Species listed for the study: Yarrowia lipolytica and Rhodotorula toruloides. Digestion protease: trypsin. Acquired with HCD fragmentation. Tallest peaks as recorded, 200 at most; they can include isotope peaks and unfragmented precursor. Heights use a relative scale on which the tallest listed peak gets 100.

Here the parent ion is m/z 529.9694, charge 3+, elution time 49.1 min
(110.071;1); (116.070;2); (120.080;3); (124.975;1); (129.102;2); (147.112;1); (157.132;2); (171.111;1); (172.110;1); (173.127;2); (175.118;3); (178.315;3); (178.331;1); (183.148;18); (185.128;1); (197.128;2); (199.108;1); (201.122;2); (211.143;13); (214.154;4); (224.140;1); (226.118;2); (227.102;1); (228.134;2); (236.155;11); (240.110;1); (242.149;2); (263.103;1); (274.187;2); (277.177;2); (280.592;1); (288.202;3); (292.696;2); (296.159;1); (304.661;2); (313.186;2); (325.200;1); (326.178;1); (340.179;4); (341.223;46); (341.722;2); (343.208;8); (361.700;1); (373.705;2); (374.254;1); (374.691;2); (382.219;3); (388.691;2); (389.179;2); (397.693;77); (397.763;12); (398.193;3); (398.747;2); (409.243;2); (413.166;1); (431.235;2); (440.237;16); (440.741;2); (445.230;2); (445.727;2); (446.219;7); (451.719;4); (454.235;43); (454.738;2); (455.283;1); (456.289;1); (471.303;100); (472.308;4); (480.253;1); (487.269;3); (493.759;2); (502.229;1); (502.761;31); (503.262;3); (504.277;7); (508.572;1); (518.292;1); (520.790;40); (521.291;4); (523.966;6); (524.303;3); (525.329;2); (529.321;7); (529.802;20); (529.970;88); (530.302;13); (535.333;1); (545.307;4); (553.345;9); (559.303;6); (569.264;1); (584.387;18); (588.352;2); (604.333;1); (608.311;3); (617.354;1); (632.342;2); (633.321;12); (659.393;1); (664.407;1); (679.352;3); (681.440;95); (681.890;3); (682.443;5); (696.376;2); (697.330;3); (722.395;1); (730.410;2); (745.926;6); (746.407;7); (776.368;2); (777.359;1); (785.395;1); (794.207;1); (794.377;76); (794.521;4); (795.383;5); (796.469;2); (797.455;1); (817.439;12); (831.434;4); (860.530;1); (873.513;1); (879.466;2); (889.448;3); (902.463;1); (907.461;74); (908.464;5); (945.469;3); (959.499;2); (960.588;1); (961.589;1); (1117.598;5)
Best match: PQRPEADLPLPARK
Confidence: 99%
Next best: none
Molecular formula: C70H118N22O20; Calculated monoisotopic mass: 1586.8893 Da; Backbone bonds with an ion: 11 of 13; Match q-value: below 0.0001; Organism: Rhodotorula toruloides; Observed mass: 1586.886 Da; Order not shown by the fragments: P4-E5, A12-R13
Peak assignments:
- 129.10: y1-H2O
- 147.11: y1
- 183.15: int. LP-CO
- 199.11: int. PE-CO
- 211.14: int. LP
- 226.12: b2
- 227.10: int. PE
- 236.16: y4^2
- 292.70: y5^2
- 304.66: b5^2
- 325.20: int. PAR
- 340.18: b6^2
- 341.22: y6^2
- 341.72: y6^2 iso1
- 374.25: y3
- 382.22: b3
- 388.69: b7-H2O^2
- 389.18: b7-NH3^2
- 397.69: b7^2
- 397.76: y7^2
- 398.19: b7^2 iso1
- 413.17: int. PEAD
- 445.23: b8-H2O^2
- 445.73: b8-H2O^2 iso1
- 454.24: b8^2
- 454.74: b8^2 iso1
- 455.28: y8^2
- 471.30: y4
- 472.31: y4 iso1
- 493.76: b9-H2O^2
- 502.76: b9^2
- 503.26: b9^2 iso1
- 523.97: precursor-H2O^3
- 524.30: precursor-H2O^3 iso1
- 529.97: precursor^3
- 530.30: precursor^3 iso1
- 535.33: int. PLPAR
- 559.30: b10^2
- 584.39: y5
- 608.31: b5
- 664.41: y6-NH3
- 679.35: b6
- 681.44: y6
- 681.89: y12^2
- 682.44: y6 iso1
- 745.93: y13^2
- 776.37: b7-H2O
- 794.38: b7
- 794.52: y7
- 795.38: b7 iso1
- 879.47: a8
- 889.45: b8-H2O
- 907.46: b8
- 908.46: b8 iso1
- 1117.60: b10